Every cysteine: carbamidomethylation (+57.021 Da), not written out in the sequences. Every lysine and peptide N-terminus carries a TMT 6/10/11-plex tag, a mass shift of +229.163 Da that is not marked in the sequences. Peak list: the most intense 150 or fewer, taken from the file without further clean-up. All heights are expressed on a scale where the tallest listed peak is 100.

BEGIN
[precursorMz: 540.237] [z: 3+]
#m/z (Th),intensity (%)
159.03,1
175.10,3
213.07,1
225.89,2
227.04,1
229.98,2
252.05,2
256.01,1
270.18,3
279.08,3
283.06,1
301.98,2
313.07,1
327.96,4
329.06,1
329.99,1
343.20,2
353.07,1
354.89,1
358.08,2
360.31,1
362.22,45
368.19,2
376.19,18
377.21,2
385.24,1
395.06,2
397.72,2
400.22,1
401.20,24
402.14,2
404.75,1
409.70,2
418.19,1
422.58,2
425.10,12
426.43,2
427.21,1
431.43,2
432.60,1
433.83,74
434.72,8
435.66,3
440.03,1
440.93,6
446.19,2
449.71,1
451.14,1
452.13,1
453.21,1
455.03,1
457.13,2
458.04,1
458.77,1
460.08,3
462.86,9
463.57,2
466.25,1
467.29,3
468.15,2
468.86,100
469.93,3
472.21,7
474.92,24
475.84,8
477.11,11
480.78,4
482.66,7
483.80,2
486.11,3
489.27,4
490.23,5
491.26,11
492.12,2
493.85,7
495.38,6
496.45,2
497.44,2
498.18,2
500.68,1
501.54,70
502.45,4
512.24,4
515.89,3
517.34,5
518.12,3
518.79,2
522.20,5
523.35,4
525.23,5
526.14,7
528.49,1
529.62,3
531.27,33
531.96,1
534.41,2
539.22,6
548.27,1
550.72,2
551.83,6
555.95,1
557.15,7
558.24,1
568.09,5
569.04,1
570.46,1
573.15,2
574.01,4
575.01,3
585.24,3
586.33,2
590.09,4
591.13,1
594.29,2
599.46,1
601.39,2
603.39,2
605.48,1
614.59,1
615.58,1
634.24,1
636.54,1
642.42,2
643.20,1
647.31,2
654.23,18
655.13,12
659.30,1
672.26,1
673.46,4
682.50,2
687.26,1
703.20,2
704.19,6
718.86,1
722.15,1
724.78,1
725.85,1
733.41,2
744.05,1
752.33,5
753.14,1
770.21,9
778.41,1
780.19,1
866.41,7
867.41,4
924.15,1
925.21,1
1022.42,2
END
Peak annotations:
y1: 175.10
y5-H3PO4²⁺: 279.08
b1: 343.20
b5-H3PO4²⁺: 376.19
y3: 401.20
y3 M+1: 402.14
b5²⁺ or y7-H2O²⁺: 425.10
b6-H3PO4²⁺ or y7²⁺: 433.83
y8-H3PO4²⁺: 468.86
b2: 472.21
b7-H3PO4²⁺: 477.11
y9-H3PO4²⁺: 525.23
y4: 568.09
y4 M+1: 569.04
b3: 585.24
b4-H3PO4: 654.23
b4: 752.33
b4 M+1: 753.14
y6: 770.21
b6-H3PO4: 866.41
Plausible peptides:
  LEIS[+79.9663]PDSS[+79.9663]PER - high
Formula: C59[13C]4H106N15[15N]O29P2
Theoretical neutral mass: 1617.6891 Da
Explained intensity: 39%
Protein match: Plakophilin-2 (PKP2, Q99959)
Protein's organism: Homo sapiens
Neutral mass: 1617.689 Da
Order taken from the database: D6-S7, P9-E10

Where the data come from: Derived from Homo sapiens. Experimental condition: material: liver biopsy; clinical group: chronic hepatitis C virus infection; treatment: before and after direct-acting antiviral therapy mixed in TMT plex. Mass spectrometer used: Orbitrap Fusion. Fragment masses are of low resolution, good to about 0.5 m/z.